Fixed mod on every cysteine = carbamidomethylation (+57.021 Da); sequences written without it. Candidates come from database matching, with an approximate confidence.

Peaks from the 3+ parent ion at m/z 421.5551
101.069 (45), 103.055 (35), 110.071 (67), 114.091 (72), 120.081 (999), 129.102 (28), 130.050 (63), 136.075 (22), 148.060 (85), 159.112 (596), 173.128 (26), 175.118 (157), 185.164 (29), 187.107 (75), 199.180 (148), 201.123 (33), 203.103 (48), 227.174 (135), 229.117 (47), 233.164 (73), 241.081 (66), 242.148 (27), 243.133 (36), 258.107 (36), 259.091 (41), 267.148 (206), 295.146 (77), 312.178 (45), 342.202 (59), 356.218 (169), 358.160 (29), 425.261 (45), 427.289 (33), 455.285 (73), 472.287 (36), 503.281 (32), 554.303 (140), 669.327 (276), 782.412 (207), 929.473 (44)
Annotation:
- 175.12: y1
- 312.18: y2
- 425.26: y3
- 554.30: y4
- 669.33: y5
- 782.41: y6
- 929.47: y7
- 187.11: b2
- 295.15: y2-NH3
- 159.11: a2
- 201.12: int ID-CO
- 229.12: int ID
- 243.13: int EI
- 358.16: int IDE
- 110.07: immonium H
- 120.08: immonium F
Rank 1: SVFFIDEIHR
How sure: 0.99
PTMs: none | Formula: C59H87N15O16 | Theoretical neutral mass: 1261.6455 Da | Mass error: -1.6 ppm | Bonds covered: 8 of 9 | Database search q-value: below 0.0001

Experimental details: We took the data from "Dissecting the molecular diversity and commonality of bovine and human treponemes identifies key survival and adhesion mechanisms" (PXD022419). Comparative genomics of bovine digital dermatitis treponemes, human treponemes and a bovine gastrointestinal treponeme, supported by shotgun proteomics of the sequenced strains grown in routine culture. Proteomes were used to confirm expression of genes unique to bovine strains, such as the phosphate utilisation cluster and the mannuronic acid sugar pathway. Sample conditions: material: cell pellet. enzyme=trypsin. Acquired on Q Exactive.